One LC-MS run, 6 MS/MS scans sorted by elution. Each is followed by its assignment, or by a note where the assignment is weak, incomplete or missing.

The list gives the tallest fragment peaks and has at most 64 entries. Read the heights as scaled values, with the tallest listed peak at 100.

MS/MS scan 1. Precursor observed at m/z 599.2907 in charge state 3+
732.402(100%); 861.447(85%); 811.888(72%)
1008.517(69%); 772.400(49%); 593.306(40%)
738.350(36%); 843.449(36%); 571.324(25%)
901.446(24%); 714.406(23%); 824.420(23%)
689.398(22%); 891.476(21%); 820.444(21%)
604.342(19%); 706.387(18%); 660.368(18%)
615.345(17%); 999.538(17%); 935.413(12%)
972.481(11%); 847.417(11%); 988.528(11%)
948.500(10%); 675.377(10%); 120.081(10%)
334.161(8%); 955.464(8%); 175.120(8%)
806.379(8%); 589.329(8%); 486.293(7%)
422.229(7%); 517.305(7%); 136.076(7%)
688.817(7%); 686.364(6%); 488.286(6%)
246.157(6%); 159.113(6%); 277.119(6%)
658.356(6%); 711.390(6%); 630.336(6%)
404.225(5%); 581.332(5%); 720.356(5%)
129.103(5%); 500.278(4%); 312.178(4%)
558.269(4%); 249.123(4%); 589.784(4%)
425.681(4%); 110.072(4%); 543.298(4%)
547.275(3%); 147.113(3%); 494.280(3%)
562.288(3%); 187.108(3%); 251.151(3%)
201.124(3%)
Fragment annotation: immonium F 120.081, y_1 175.120, y_2 246.157, y_4 488.286, y_5-H2O 571.324, y_5 589.329, y_11²⁺ 688.817, y_12²⁺ 738.350, y_13²⁺ 811.888, y_7 847.417
Best match: ATFVDREEEETLEAR selected as M+1
Certainty: 99%
PTMs: none
Formula: C75H119N21O30
Observed mass: 1794.850 Da (M+1 peak)
Stretches of unproven order: A1-T2, D5-E8, L12-E13

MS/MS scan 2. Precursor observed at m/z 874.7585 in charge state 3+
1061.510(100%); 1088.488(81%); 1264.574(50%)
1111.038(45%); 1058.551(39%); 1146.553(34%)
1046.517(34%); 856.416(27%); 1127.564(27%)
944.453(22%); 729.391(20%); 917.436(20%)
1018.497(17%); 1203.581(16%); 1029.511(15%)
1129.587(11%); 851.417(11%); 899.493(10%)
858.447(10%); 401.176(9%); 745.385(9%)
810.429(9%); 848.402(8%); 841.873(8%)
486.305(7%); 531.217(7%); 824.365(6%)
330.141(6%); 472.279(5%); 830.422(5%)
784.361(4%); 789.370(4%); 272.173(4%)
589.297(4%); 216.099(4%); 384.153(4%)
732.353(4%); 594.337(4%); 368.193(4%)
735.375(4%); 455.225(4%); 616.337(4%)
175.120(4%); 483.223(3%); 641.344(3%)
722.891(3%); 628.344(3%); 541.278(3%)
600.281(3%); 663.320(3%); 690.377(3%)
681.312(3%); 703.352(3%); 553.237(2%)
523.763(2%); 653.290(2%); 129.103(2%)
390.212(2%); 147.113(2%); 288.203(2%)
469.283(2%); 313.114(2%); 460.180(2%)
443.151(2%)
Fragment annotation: y_1-H2O 129.103, y_1 147.113, b_2 216.099, b_3-NH3 313.114, b_3 330.141, b_4-NH3 384.153, b_4 401.176, b_5-NH3 483.223, y_7 616.337, y_8 745.385, y_16²⁺ 851.417, y_10 917.436, y_18²⁺ 944.453, y_20²⁺ 1061.510, y_21²⁺ 1111.038, y_22²⁺ 1146.553, y_23²⁺ 1203.581
Best match: TNNAVSFADEEKRELGDEGAAQAAK selected as M+1
Certainty: 90%
PTMs: none
Formula: C108H173N33O43
Observed mass: 2621.254 Da (M+1 peak)
Stretches of unproven order: T1-N2, S6-F7, A8-D9, E10-L15, G16-D17, G19-A24

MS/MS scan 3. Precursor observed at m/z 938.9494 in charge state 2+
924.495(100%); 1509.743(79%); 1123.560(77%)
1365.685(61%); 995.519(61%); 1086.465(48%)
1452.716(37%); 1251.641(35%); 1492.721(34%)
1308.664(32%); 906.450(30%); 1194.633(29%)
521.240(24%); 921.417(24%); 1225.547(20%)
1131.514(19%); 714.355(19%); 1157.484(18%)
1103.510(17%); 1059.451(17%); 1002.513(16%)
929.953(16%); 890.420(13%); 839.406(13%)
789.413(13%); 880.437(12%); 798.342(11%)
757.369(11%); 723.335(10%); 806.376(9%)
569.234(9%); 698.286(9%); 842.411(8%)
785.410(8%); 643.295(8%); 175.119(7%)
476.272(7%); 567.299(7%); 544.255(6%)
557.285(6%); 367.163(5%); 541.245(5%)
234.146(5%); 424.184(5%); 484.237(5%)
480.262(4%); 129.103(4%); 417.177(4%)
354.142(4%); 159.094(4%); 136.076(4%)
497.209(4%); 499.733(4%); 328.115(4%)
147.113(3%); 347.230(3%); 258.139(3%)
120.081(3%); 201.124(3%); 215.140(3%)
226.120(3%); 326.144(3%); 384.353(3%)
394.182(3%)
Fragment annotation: y_1-H2O 129.103, y_1 147.113, y_2 234.146, y_3 347.230, y_4 476.272, b_6 569.234, b_7 698.286, y_16²⁺ 880.437, b_10 1086.465, b_11 1157.484
Best match: DSASAHEM(ox)LQALEELSK selected as M+2
Certainty: 70%
Observed mass: 1875.884 Da (M+2 peak)

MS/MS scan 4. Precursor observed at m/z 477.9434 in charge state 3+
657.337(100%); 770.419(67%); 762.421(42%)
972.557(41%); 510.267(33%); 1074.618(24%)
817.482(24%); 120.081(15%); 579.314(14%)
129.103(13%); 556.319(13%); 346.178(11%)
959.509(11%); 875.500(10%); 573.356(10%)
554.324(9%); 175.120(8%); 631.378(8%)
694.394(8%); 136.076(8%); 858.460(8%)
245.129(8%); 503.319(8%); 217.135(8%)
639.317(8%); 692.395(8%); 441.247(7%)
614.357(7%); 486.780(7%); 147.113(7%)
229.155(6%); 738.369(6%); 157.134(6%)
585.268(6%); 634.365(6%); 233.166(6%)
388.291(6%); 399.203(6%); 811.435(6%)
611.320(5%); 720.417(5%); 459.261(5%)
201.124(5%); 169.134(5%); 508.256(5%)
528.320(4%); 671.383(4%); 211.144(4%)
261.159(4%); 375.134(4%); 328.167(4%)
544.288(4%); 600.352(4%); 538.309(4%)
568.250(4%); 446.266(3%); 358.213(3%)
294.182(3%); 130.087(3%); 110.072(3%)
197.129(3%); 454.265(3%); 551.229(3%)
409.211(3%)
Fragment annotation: immonium F 120.081, y_1-H2O 129.103, y_1-NH3 130.087, y_1 147.113, b_2 211.144, internal-PFT-H2O 328.167, internal-PFT 346.178, b_3 358.213, internal-MQD 375.134, y_3 388.291, b_4-H2O 441.247, b_4 459.261, y_8²⁺ 486.780, y_4 503.319, a_5 528.320, b_5-H2O 538.309, b_5 556.319, internal-PIMQD 585.268, y_5-NH3 614.357, y_5 631.378, y_6 762.421, y_7 875.500, y_8 972.557
Best match: LPFTPIMQDLKK selected as M+1
Certainty: 99%
PTMs: none
Formula: C67H111N15O17S
Observed mass: 1430.808 Da (M+1 peak)
Stretches of unproven order: L1-P2, L10-K11

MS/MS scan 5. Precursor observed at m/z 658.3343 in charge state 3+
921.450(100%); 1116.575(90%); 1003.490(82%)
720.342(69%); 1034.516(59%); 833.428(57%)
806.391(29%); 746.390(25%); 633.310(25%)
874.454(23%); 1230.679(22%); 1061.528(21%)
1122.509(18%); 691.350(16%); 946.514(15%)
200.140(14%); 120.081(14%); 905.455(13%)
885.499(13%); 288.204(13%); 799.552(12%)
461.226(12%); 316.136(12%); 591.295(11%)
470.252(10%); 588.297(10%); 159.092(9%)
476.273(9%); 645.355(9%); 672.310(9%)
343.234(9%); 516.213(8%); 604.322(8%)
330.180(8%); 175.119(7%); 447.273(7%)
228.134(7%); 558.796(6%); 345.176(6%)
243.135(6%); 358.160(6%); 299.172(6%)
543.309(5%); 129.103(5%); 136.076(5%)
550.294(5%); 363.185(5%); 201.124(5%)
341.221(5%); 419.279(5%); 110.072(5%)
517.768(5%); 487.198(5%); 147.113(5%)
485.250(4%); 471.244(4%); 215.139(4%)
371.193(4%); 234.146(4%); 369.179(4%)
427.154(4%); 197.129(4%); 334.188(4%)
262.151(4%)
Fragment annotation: immonium H 110.072, immonium Y 136.076, immonium W 159.092, y_1 175.119, a_2 200.140, b_2 228.134, y_2 262.151, b_3 299.172, internal-LEQ 371.193, y_4 470.252, internal-LYHA 485.250, internal-AEWE 516.213, y_9²⁺ 558.796, y_5 633.310, y_6 746.390, y_7 874.454, y_8 1003.490, y_9 1116.575
Best match: NLAEWEILEQLYHASR selected as M+1
Certainty: 98%
PTMs: none
Formula: C89H134N24O27
Observed mass: 1971.981 Da (M+1 peak)
Stretches of unproven order: N1-L2, E4-I7, H13-A14

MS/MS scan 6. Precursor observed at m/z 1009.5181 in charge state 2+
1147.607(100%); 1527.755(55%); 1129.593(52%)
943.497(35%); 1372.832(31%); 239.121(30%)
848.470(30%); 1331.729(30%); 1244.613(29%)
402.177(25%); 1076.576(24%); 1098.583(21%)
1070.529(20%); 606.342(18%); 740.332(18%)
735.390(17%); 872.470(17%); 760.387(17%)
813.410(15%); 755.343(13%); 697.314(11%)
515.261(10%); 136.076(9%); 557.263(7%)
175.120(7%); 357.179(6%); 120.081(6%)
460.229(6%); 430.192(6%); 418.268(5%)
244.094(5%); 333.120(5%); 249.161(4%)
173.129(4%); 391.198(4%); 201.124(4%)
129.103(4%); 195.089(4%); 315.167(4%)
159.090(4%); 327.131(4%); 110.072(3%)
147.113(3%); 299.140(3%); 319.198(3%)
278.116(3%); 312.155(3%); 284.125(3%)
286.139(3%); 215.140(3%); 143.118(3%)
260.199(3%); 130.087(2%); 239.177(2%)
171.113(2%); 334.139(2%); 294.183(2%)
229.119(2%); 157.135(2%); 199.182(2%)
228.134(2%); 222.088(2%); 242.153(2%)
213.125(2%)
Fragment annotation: y_1-H2O 129.103, y_1-NH3 130.087, internal-VA-CO 143.118, y_1 147.113, internal-VA 171.113, a_2 173.129, b_2 201.124, internal-LN 228.134, internal-EV 229.119, b_3 315.167, y_3 319.198, y_4 418.268, b_4 430.192, y_6 606.342, y_7 735.390, b_7-H2O 740.332, y_8 848.470, y_10 1076.576, y_11-H2O 1129.593, y_11 1147.607, y_13 1331.729
Best match: SLNDEQALAEVLESTVATK
Certainty: 99%
PTMs: none
Formula: C85H144N22O34
Observed mass: 2017.022 Da
Stretches of unproven order: S1-L2, E5-Q6, A7-L8, E10-V11, S14-T15, A17-T18

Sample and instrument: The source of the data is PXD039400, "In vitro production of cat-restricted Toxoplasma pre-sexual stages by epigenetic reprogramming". The study's record names Homo sapiens and Toxoplasma gondii RH. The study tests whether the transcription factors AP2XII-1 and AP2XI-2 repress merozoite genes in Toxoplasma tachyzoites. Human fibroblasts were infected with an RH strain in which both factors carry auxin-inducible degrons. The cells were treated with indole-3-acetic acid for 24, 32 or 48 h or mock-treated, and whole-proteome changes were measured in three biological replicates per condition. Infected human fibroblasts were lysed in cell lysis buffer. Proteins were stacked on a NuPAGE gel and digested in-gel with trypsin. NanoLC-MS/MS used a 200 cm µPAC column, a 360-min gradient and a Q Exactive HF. Recorded for this sample: strain: RH AP2XII-1 mAID / AP2XI-2 mAID; material: infected human foreskin fibroblast cells; genotype: AP2XII-1 and AP2XI-2 conditional double knockdown (auxin-inducible degron); treatment: indole-3-acetic acid (AP2 depletion); time: 48 h; medium: DMEM with 10% fetal bovine serum. Enzymatic digestion was performed using trypsin. Instrument used: Q Exactive HF.